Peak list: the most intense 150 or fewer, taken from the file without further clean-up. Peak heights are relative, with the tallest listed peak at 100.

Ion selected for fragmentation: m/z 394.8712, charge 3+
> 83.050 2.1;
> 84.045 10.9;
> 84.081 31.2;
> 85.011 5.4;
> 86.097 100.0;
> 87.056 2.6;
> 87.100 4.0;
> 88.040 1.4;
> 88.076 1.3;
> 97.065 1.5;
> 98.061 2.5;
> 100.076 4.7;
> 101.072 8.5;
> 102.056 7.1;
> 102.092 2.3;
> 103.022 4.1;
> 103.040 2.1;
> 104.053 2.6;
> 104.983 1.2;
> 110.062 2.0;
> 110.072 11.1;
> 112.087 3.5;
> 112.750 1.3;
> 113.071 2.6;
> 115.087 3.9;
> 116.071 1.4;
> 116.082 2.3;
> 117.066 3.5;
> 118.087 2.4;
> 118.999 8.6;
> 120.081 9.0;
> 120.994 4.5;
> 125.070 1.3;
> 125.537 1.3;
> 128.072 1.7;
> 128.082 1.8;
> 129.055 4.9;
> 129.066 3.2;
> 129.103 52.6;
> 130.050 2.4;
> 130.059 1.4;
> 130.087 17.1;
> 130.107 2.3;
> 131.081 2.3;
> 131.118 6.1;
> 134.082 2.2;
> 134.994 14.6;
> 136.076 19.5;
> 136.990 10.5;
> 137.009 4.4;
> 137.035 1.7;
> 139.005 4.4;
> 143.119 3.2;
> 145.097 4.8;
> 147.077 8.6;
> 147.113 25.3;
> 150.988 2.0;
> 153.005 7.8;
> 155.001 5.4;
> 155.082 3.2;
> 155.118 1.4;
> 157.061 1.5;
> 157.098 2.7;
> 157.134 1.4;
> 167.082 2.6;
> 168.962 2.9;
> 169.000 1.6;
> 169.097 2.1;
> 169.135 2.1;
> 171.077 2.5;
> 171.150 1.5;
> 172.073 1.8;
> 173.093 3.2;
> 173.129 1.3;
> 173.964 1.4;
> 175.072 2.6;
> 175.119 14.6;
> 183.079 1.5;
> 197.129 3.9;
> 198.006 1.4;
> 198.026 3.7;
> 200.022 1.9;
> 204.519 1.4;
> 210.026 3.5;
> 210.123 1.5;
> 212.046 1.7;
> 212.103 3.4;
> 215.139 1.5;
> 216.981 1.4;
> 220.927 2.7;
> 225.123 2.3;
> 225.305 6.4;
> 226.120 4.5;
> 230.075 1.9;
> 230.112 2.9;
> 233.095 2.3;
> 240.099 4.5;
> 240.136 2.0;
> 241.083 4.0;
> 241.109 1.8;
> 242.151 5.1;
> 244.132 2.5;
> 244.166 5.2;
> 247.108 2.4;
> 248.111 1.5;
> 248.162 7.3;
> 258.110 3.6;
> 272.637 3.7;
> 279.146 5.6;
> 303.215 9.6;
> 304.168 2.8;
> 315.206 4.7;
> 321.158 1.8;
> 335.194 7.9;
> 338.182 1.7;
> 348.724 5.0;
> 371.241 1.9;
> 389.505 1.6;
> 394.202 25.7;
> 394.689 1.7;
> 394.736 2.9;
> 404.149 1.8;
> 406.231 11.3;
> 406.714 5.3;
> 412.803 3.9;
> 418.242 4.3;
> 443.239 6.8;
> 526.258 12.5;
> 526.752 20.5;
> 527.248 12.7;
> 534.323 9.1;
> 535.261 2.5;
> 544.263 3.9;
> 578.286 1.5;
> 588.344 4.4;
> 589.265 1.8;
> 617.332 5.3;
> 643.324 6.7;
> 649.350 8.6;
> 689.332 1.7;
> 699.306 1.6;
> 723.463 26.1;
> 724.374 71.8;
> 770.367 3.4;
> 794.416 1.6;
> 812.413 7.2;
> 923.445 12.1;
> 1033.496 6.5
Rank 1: IQEYDKASTK (99%)
Mods: none | Chemical formula: C51H83N13O19 | Precursor mass error: -0.9 ppm | Explained intensity: 43% | Backbone bonds with an ion: 9 of 9 | Precursor neutral mass: 1181.592 Da
Fragment ions:
ion	m/z
y1	147.113
y2	248.162
y3	335.194
y4	406.231
y5	534.323
y6	649.350
y7	812.413
y7 2+	406.714
y9 2+	535.261
b2	242.151
y1-H2O	129.103
y1-NH3	130.087
y2-NH3 2+	116.071
y7-H2O	794.416
y8-H2O	923.445
y9-H2O 2+	526.258
y9-NH3 2+	526.752
b2-NH3	225.123
imm. E-H2O	84.045
imm. K-NH3	84.081
imm. L/I	86.097
imm. D	88.040
imm. Q	101.072
imm. E	102.056
imm. Y	136.076
imm. L/I isotope	87.100
y9-NH3 2+ isotope	527.248

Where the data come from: Organisms in this study: Chlamydomonas reinhardtii and Saccharomyces cerevisiae. The study asks how the ER membrane protein Ema19 affects the fate of mitochondrial precursor proteins that fail to be imported in yeast. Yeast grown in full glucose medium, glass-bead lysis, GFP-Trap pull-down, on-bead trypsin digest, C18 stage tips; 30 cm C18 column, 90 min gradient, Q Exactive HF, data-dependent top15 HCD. Experimental condition: material: cell lysate; medium: full medium with 2% glucose; extract: GFP-Trap co-immunoprecipitation, on-bead tryptic digest. Digestion enzyme: trypsin. Mass spectrometer: Q Exactive HF. The peak lists were processed by MaxQuant, which moves fragments of known charge to their 1+ m/z.